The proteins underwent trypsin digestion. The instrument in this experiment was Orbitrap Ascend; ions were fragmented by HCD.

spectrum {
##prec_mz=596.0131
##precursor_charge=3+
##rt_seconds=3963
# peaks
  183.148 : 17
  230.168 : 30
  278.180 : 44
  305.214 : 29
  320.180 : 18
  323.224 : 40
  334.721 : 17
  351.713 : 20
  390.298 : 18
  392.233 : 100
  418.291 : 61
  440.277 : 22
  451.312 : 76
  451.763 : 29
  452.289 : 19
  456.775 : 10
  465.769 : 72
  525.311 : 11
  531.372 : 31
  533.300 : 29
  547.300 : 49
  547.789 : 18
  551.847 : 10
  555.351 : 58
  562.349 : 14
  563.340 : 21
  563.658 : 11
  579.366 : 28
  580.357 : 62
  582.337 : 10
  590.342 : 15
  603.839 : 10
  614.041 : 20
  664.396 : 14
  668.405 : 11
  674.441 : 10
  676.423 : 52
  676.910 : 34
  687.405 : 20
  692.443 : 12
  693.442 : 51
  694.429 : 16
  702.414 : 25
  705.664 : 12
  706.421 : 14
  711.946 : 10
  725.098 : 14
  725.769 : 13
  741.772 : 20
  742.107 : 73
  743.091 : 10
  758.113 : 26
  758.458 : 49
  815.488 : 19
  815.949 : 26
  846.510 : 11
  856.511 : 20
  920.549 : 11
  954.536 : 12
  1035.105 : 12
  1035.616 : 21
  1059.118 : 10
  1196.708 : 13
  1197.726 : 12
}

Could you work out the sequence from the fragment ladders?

The precursor m/z of 596.0131 at charge 3+ translates to a neutral mass of 1785.017 Da.

In the y series, reading runs from the C-terminus and begins at water plus a proton (19.018):
y1 451.312: +432.294 = K(+304.21)
y2 580.357: +129.045 = E
y3 693.442: +113.085 = L/I
y4 856.511: +163.069 = Y
Gap from the last y ion to MH+: 929.51 = an open gap

b series | from N-terminus | start H+ (1.007):
b1 418.291: +417.284 = L/I with the terminal +304.21
b2 531.372: +113.081 = L/I

Given the precursor mass, the b ion at 531.372 and the y ion at 856.511 break bonds that are 399.15 apart: an open gap

What the steps support is (+304.21)-LL[399.15 Da]YLEK(+304.21); they leave the rest open. Read L as L or I.

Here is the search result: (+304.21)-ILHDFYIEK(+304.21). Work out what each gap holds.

399.15 Da is HDF, whose residues add up to 399.154.
The whole peptide comes to 1785.032 Da, against 1785.017 measured.

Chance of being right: 99%
Fragment annotation: 305.21 whole tag | 334.72 b3++ | 390.30 a1+ | 392.23 b4++ | 418.29 b1+ | 451.31 y1+ | 465.77 b5++ | 531.37 b2+ | 547.30 b6++ | 562.35 y2-H2O+ | 563.34 y2-NH3+ | 580.36 y2+ | 590.34 precursor-NH3+++ | 603.84 b7++ | 676.42 y3-NH3+ | 693.44 y3+ | 856.51 y4+